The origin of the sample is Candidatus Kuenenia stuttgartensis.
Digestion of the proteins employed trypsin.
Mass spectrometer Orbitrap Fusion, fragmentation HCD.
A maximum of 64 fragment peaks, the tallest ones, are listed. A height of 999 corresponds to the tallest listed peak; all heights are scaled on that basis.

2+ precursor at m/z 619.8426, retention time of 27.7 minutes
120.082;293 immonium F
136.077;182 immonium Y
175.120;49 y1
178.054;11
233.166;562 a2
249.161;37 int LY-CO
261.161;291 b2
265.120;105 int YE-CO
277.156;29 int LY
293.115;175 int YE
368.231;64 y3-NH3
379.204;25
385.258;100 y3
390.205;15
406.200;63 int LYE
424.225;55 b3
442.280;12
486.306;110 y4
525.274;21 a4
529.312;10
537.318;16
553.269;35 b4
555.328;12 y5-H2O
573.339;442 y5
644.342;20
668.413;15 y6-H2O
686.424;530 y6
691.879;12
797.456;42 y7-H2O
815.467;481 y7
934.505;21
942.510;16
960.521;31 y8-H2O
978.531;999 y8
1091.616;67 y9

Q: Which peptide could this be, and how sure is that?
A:
1. FLYELSTPLR: 0.99